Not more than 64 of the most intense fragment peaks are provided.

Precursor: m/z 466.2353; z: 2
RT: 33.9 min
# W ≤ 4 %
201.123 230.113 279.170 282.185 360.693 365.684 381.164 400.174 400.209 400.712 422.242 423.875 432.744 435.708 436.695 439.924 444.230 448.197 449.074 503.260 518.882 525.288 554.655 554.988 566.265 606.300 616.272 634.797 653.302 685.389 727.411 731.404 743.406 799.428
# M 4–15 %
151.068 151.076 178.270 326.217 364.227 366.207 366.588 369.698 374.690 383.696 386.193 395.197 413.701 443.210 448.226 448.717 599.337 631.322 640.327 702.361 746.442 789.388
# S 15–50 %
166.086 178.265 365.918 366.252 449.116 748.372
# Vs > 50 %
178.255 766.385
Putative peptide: AASAQHSLF
Conf.: 0.99
Molecular formula: C41H62N12O13; Mass error: +0.1 ppm; Share of listed intensity explained: 33%; Bonds covered: 7 of 8; From protein: Zinc finger protein ZIC 1 (ZIC1, Q15915); Taxon: Homo sapiens; Precursor neutral mass: 930.456 Da; Stretches of unproven order: none
Explained peaks:
166.086 y1
230.113 b3
279.170 y2
366.207 y3
374.690 b8-H2O(2+)
383.696 b8(2+)
386.193 y7-H2O(2+)
395.197 y7(2+)
503.260 y4
566.265 b6
631.322 y5
653.302 b7
702.361 y6
748.372 b8-H2O
766.385 b8
789.388 y7

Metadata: The sample analysed here came from Homo sapiens. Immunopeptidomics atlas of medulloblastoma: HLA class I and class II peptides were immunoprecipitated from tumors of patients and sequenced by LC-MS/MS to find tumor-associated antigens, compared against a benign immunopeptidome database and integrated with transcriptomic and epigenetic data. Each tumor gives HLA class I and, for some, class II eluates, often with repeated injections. Conditions of this sample: material: brain tumor tissue; clinical group: medulloblastoma; extract: HLA class I immunoprecipitation (W6/32). Peptides analyzed as is, no protease digest. MS/MS on Orbitrap Fusion Lumos, fragmentation by CID.